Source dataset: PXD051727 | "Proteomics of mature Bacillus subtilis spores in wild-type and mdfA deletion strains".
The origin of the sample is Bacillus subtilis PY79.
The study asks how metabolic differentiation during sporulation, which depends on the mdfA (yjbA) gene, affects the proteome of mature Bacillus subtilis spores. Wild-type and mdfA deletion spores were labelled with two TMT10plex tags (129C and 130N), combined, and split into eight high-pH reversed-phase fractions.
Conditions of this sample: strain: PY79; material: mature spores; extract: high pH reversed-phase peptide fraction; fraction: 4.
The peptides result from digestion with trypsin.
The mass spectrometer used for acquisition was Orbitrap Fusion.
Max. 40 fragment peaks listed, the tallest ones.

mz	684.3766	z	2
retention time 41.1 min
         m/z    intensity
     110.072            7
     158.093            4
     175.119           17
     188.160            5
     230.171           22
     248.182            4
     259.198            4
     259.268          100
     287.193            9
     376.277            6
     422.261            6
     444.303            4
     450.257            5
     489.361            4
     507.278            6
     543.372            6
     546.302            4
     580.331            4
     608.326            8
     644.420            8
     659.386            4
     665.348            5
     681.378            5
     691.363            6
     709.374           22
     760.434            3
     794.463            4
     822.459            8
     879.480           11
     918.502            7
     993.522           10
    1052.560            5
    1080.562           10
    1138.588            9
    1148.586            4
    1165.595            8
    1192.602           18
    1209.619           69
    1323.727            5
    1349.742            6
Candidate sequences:
1. [+229.1629]-GYGTTLGNSLR	99%
Modified residues: a TMT 6/10/11-plex tag on the N-terminus
Calculated monoisotopic mass: 1366.7408 Da
Backbone bonds with an ion: 10 of 10
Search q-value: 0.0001
Protein: DNA-directed RNA polymerase subunit alpha (rpoA, P20429)
Location: 31-41
Protein's organism: Bacillus subtilis
Neutral mass: 1366.739 Da
What each peak is:
m/z 158.093: y1-NH3
m/z 175.119: y1
m/z 230.171: whole tag
m/z 259.198: a1
m/z 287.193: b1
m/z 422.261: a2
m/z 450.257: b2
m/z 507.278: b3
m/z 546.302: y5
m/z 580.331: a4
m/z 608.326: b4
m/z 659.386: y6
m/z 681.378: a5
m/z 691.363: b5-H2O
m/z 709.374: b5
m/z 760.434: y7
m/z 794.463: a6
m/z 822.459: b6
m/z 879.480: b7
m/z 918.502: y9
m/z 993.522: b8
m/z 1052.560: a9
m/z 1080.562: b9